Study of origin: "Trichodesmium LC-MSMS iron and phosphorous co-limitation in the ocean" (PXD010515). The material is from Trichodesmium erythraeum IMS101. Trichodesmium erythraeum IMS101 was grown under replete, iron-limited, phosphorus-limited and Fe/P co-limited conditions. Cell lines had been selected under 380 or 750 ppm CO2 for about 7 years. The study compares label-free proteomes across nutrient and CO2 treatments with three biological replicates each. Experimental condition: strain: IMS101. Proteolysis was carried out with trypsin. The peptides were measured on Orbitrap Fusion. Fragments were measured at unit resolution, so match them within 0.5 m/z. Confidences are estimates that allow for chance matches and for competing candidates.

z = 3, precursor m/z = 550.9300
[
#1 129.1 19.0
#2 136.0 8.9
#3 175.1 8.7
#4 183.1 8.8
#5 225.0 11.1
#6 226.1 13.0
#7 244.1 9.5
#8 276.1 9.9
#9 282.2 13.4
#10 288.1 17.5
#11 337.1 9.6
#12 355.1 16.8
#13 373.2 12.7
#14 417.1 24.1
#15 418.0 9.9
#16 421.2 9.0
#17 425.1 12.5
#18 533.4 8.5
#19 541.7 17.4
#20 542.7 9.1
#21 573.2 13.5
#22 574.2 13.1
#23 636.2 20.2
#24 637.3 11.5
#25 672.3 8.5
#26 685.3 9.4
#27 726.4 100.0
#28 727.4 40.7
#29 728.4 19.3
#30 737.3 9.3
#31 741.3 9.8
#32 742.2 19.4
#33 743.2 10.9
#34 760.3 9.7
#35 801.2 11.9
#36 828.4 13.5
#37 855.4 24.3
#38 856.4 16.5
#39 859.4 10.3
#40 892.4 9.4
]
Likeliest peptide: SHGYQVELTPNYDK
Reliability: confident
PTMs: none | Intensity explained: 19% | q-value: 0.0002 | Organism: Trichodesmium erythraeum
Assigned peaks:
| m/z | ion |
|---|---|
| 136.0 | immonium Y |
| 225.0 | b2 |
| 282.2 | b3 |
| 425.1 | y3 |
| 573.2 | b5 |
| 636.2 | y5 |
| 672.3 | b6 |
| 685.3 | y11^2 |
| 737.3 | y6 |
| 801.2 | b7 |